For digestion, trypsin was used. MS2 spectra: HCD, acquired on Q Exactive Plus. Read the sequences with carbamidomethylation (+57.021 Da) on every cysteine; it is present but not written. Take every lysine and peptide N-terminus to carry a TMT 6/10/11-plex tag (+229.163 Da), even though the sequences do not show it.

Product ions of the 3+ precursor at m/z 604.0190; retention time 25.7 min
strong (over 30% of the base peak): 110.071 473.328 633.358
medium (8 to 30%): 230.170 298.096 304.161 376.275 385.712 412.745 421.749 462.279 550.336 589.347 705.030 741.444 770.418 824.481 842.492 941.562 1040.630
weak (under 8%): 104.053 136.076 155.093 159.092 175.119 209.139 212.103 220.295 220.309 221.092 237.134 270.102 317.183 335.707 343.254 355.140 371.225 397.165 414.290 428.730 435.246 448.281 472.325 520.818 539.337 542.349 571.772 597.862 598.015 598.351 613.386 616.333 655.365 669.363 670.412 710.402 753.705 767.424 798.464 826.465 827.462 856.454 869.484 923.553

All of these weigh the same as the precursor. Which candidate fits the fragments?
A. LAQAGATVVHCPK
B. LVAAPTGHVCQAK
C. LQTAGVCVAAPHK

Candidate A: LAQAGATVVHCPK. Compare the matched b and y ions: 19 for A, 2 for B and 2 for C.

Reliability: 99%
Matched peaks:
- y1, 376.275
- y2, 473.328
- y3, 633.358
- y3++, 317.183
- y4, 770.418
- y4++, 385.712
- y5, 869.484
- y5++, 435.246
- b1, 343.254
- b2, 414.290
- b3, 542.349
- b4, 613.386
- b5, 670.412
- b6, 741.444
- b7, 842.492
- b8, 941.562
- b9, 1040.630
- b10++, 589.347
- b11++, 669.363
- y3-NH3, 616.333
- b7-H2O, 824.481
- b8-H2O, 923.553
- precursor-H2O+++, 598.015
- internal-VH-CO, 209.139
- internal-VH, 237.134
- internal-HC-CO, 270.102
- internal-HC, 298.096
- internal-VHC, 397.165
- immonium H, 110.071
- tag ion, 230.170
- precursor-H2O+++ isotope, 598.351